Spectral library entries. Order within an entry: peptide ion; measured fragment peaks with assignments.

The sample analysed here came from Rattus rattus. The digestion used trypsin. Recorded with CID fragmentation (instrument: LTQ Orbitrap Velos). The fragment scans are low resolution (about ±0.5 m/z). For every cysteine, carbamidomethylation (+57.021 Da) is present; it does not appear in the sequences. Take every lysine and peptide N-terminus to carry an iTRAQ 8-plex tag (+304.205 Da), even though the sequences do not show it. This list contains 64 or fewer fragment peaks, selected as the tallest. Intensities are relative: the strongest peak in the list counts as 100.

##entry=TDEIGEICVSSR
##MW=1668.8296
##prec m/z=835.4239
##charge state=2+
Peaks
{289.32, 8}
{388.40, 13}
{406.39, 7} (b1)
{420.34, 36}
{503.35, 17} (b2-H2O)
{519.40, 10}
{521.35, 89} (b2)
{522.36, 12} (b2+i)
{608.40, 23} (y5)
{609.50, 9} (y5+i)
{617.37, 10}
{632.42, 9} (b3-H2O)
{647.49, 7}
{650.43, 39} (b3)
{651.45, 9} (b3+i)
{721.52, 41} (y6)
{722.59, 12} (y6+i)
{745.40, 8} (b4-H2O)
{763.58, 24} (b4)
{764.50, 8} (b4+i)
{776.57, 14}
{777.56, 9}
{780.68, 16}
{781.59, 9}
{802.87, 7}
{850.55, 8} (y7)
{862.35, 8}
{889.69, 13}
{890.65, 8}
{893.64, 15}
{907.60, 65} (y8)
{908.62, 26} (y8+i)
{949.64, 29} (b6)
{950.60, 12} (b6+i)
{974.54, 8}
{1020.66, 41} (y9)
{1021.66, 17} (y9+i)
{1022.67, 14}
{1052.68, 8}
{1062.76, 15} (b7)
{1131.70, 21} (y10-H2O)
{1132.67, 15}
{1149.66, 100} (y10)
{1150.67, 61} (y10+i)
{1151.66, 17}
{1222.67, 7} (b8)
{1249.76, 27}
{1250.73, 20}
{1251.74, 8}
{1264.70, 28} (y11)
{1265.70, 19} (y11+i)
{1321.80, 9} (b9)
{1347.75, 8}
{1364.84, 19}
{1365.77, 85}
{1366.78, 48}
{1367.79, 11}
{1450.90, 7}
{1451.82, 11}
{1523.91, 11}
{1524.96, 8}
{1525.91, 8}
{1526.94, 8}
{1527.92, 9}
Est. probability: 0.99

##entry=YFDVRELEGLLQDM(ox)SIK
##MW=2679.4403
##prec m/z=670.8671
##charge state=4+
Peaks
{201.17, 5}
{219.18, 3}
{390.98, 6}
{450.40, 6}
{451.38, 100} (y1)
{452.36, 16} (y1+i)
{457.44, 5}
{493.44, 3}
{503.43, 3}
{504.26, 4}
{512.24, 5}
{512.90, 4}
{521.35, 7} (y6(2+))
{564.44, 27} (y2)
{565.44, 4} (y2+i)
{573.27, 5}
{577.68, 4}
{578.31, 4}
{614.28, 5}
{615.10, 5}
{624.41, 4}
{629.33, 3}
{633.45, 6} (y3-H2O)
{639.74, 3}
{641.97, 3}
{645.38, 3}
{677.57, 7}
{678.26, 4}
{679.16, 19} (b8(2+))
{694.54, 3}
{700.67, 15}
{706.58, 7}
{707.58, 17} (b9(2+))
{723.79, 3}
{728.88, 7}
{729.75, 3}
{730.47, 19} (b3)
{731.45, 5} (b3+i)
{738.42, 15} (y16(3+))
{750.05, 4}
{764.16, 78} (b10(2+))
{765.05, 11}
{780.70, 3}
{793.18, 13}
{798.55, 7} (y4)
{816.68, 3}
{820.73, 77} (b11(2+))
{821.80, 19}
{884.77, 46} (b12(2+))
{885.60, 9}
{895.62, 4} (y5-H2O)
{913.63, 10} (y5)
{914.60, 4} (y5+i)
{933.82, 4}
{942.20, 23} (b13(2+))
{943.07, 4}
{992.71, 3}
{1015.70, 8} (b14(2+))
{1016.58, 4}
{1041.71, 3} (y6)
{1050.32, 26} (b15-H2O(2+))
{1051.13, 10}
{1059.31, 14} (b15(2+))
{1060.19, 4}
Est. probability: 0.99

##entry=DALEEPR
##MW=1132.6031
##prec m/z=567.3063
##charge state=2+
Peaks
{175.13, 10} (y1)
{201.19, 16}
{202.23, 4}
{203.21, 8}
{205.25, 5}
{219.22, 12}
{221.25, 7}
{223.25, 4}
{254.33, 6} (y2-H2O)
{255.32, 11} (y2-NH3)
{272.25, 100} (y2)
{305.30, 10}
{322.34, 5} (y5(2+))
{348.37, 3}
{376.35, 4}
{379.35, 4}
{380.32, 5}
{381.36, 5}
{383.33, 5} (y3-H2O)
{401.31, 12} (y3)
{404.35, 19}
{419.37, 6}
{420.32, 78} (b1)
{434.37, 8}
{435.38, 3}
{451.38, 62}
{452.37, 19}
{453.38, 4}
{468.35, 8}
{478.40, 3}
{491.29, 11} (b2)
{494.56, 4}
{509.83, 4}
{517.85, 4}
{523.30, 4}
{530.34, 8} (y4)
{531.41, 5}
{534.44, 4}
{539.34, 21}
{540.46, 4}
{584.38, 13}
{604.41, 10} (b3)
{643.40, 5} (y5)
{697.41, 6} (y6-NH3)
{698.45, 3} (y6-NH3+i)
{714.49, 54} (y6)
{715.38, 4}
{733.49, 25} (b4)
{751.42, 5}
{752.58, 6}
{753.50, 6}
{826.49, 4}
{827.54, 4}
{828.52, 7}
{829.52, 36}
{830.50, 4}
{834.61, 7}
{861.55, 9}
{862.54, 68} (b5)
{863.25, 6}
{915.54, 6}
{987.60, 7}
{989.61, 8}
{991.68, 6}
Est. probability: 0.99

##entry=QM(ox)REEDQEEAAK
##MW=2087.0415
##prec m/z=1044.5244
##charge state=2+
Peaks
{451.33, 4} (y1)
{522.34, 2} (y2)
{593.41, 3} (y3)
{722.48, 2} (y4)
{752.13, 1}
{819.47, 2}
{851.72, 3}
{883.58, 2}
{901.79, 1}
{902.69, 3}
{903.70, 5}
{930.60, 2}
{934.84, 2}
{935.67, 3}
{961.63, 4} (y6-H2O)
{962.61, 7} (y6-NH3)
{963.62, 2} (y6-NH3+i)
{979.63, 10} (y6)
{980.69, 3} (y6+i)
{994.62, 2}
{995.63, 2}
{1003.45, 3}
{1004.08, 5}
{1004.80, 1}
{1012.70, 100}
{1013.48, 3}
{1046.57, 4}
{1094.65, 2} (y7)
{1109.56, 12} (b6)
{1110.52, 5} (b6+i)
{1302.64, 1}
{1366.60, 2} (b8)
{1431.67, 2}
{1432.61, 2}
{1496.67, 1}
{1502.73, 1}
{1503.73, 1}
{1573.72, 3}
{1574.71, 2}
{1591.79, 2}
{1637.70, 3} (b11)
{1638.68, 2}
{1655.75, 2}
{1701.81, 2}
{1702.84, 2}
{1719.76, 8}
{1720.86, 7}
{1765.85, 1}
{1766.82, 1}
{1783.84, 7}
{1784.90, 4}
{1803.90, 2}
{1804.85, 2}
{1805.86, 4}
{1806.92, 2}
{1869.93, 2}
{1870.88, 1}
Est. probability: 0.99